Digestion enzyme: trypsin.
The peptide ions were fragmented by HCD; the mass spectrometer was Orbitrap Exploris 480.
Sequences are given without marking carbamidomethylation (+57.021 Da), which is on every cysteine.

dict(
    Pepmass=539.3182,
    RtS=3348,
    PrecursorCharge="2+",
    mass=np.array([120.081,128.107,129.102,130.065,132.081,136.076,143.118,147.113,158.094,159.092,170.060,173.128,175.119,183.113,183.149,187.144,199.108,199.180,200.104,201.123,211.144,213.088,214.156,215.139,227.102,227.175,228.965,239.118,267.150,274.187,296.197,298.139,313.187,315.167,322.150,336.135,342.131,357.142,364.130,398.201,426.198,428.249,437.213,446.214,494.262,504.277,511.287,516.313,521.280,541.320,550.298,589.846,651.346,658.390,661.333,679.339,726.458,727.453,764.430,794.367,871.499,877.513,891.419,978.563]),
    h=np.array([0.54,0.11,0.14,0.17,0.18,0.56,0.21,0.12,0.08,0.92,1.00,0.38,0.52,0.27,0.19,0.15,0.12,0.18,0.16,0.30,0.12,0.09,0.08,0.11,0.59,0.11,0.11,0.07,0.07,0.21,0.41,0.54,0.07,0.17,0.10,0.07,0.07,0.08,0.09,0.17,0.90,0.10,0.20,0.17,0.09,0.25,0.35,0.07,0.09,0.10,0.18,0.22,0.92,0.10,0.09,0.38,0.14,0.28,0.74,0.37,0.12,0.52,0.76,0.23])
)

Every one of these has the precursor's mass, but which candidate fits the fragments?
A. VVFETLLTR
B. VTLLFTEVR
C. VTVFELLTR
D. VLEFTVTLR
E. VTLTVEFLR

Option B. Matched b and y ions per candidate: 2 for A, 8 for B, 4 for C, 2 for D and 5 for E.

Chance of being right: 99%
Ion assignments: {"651.346": "y5", "764.430": "y6", "120.081": "immonium F", "175.119": "y1", "877.513": "y7", "296.197": "b3-H2O", "173.128": "a2", "201.123": "b2", "183.113": "b2-H2O", "504.277": "y4", "978.563": "y8", "274.187": "y2", "158.094": "y1-NH3"}
Looks chimeric with: WPDELFDR, 2+, precursor 539.25. Ions: y3 437.213, y4 550.298, y5 679.339, y6 794.367, y7 891.419